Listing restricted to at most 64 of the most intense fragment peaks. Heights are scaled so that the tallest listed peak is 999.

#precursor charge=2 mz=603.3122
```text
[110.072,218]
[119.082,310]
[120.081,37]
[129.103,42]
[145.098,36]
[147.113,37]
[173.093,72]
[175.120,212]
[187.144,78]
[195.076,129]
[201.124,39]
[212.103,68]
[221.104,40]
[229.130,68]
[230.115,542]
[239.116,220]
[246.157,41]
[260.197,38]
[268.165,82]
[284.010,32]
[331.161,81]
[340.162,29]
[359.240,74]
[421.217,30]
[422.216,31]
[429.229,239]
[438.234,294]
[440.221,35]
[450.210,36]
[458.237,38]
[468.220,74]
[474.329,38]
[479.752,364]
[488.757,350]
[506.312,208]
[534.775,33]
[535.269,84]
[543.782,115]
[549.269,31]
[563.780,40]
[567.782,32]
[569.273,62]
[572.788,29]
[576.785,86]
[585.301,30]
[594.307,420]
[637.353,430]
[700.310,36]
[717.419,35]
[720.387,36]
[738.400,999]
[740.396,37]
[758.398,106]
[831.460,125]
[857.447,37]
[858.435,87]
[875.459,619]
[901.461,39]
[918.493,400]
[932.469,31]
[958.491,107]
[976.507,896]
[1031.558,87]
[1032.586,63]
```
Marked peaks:
y1 +R 175.120
y2 +A 246.157
y3 +L 359.240
y4 +F 506.312
y5 +M 637.353
y6 +T 738.400
y7 +H 875.459
y7++ 438.234
y8 +T 976.507
y8++ 488.757
b2 +TQ 230.115
b3 +T 331.161
b4 +H 468.220
b5 +T 569.273
b6 +M 700.310
y2-NH3 229.130
y6-H2O 720.387
y7-H2O 857.447
y7-NH3 858.435
y7-H2O++ 429.229
y8-H2O 958.491
y8-H2O++ 479.752
y9-H2O++ 543.782
b2-H2O 212.103
b4-H2O 450.210
prec-H2O++ 594.307
int TH-H2O 221.104
int TH 239.116
int THT 340.162
immonium H 110.072
immonium F 120.081
Peptide call: TQTHTMFLAR (confidence 0.99)
Mods: none
Molecular formula: C52H84N16O15S
Theoretical neutral mass: 1204.6023 Da
Precursor mass error: +6.3 ppm
Intensity explained: 75%
Bond coverage: 8 of 9
Source protein: Protein mono-ADP-ribosyltransferase PARP12 (PARP12, Q9H0J9)
Residues the ladder does not order: T1-Q2

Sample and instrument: The origin of the sample is Homo sapiens. The technique used to fragment the peptides was HCD.